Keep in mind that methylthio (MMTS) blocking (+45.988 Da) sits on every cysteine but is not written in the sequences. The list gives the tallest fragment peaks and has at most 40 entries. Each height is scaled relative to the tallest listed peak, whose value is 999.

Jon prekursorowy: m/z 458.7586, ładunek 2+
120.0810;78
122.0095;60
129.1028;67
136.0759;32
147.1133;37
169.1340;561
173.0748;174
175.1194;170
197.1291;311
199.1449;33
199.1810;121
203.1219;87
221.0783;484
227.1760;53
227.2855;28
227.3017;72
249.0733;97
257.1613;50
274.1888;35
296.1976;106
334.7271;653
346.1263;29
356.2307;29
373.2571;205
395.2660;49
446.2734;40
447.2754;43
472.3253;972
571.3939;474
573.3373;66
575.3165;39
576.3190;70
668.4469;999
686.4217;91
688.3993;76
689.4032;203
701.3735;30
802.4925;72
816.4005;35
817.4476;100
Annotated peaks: 668.4469 (y6); 472.3253 (y4); 334.7271 (y6^2); 169.1340 (internal PV-28); 221.0783 (a2); 571.3939 (y5); 197.1291 (internal PV); 373.2571 (y3); 175.1194 (y1); 296.1976 (internal PVV); 817.4476 (y7); 249.0733 (b2); 257.1613 (y2-17); 395.2660 (internal PVVV); 274.1888 (y2); 199.1449 (internal VV); 346.1263 (b3); 356.2307 (y3-17)
Shortlist:
  VCPVVVVR 0.99
Formula: C40H73N11O9S2; Calculated monoisotopic mass: 915.5034 Da; Precursor error: -0.8 ppm; Bonds covered: 7 of 7; Precursor neutral mass: 915.503 Da; Residues whose order the peaks leave open: none

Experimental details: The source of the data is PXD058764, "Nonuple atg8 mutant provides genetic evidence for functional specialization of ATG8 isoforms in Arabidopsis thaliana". Source species: Arabidopsis thaliana. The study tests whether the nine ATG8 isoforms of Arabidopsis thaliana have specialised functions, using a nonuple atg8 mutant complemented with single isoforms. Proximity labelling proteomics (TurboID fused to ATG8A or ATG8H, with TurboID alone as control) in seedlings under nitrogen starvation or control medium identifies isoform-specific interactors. Recorded for this sample: strain: Col-0; material: seedlings, 7-day-old; extract: streptavidin pull-down of biotinylated proteins, on-bead trypsin digest. enzyme=trypsin. How were the spectra acquired? On Orbitrap Exploris 480, using HCD.